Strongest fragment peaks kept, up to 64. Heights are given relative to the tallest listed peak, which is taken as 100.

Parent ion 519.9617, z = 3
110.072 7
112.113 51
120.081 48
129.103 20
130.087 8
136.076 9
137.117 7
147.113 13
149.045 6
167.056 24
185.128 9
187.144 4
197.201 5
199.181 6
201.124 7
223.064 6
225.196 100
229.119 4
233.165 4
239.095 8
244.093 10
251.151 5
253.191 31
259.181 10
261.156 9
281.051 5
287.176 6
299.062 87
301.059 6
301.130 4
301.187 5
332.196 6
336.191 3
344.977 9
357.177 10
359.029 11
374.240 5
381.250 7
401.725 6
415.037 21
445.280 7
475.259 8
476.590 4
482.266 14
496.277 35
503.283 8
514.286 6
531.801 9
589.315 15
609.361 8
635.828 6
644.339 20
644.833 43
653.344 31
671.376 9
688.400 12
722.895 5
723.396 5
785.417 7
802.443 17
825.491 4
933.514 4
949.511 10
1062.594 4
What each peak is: 147.11 y1 +K, 261.16 y2 +N, 374.24 y3 +L, 503.28 y4 +E, 688.40 y6 +GK, 802.44 y7 +N, 401.73 y7^2, 949.51 y8 +F, 475.26 y8^2, 1062.59 y9 +L, 531.80 y9^2, 589.32 y10^2 +D, 653.34 y11^2 +Q, 253.19 b2 +(+26.02)-LL, 381.25 b3 +Q, 496.28 b4 +D, 609.36 b5 +L, 129.10 y1-H2O, 130.09 y1-NH3, 671.38 y6-NH3, 336.19 y6-NH3^2, 785.42 y7-NH3, 644.34 y11-H2O^2, 644.83 y11-NH3^2, 112.11 a1, 225.20 a2, 514.29 parent-NH3^3, 201.12 internal DL-CO, 229.12 internal DL, 244.09 internal QD, 357.18 internal LQD, 120.08 imm F
Peptide candidates:
  (+26.02)-LLQDLFNGKELNK 70%
  something unlisted 30%
Observed mass: 1556.863 Da

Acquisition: The biological material was derived from Drosophila melanogaster. Recorded for this sample: strain: S2R+; material: cells; silac mix: Hakai knockdown (heavy) vs lacZ control knockdown (light), forward. Protease: trypsin. Fragment spectra were generated by HCD and measured on Q Exactive Plus.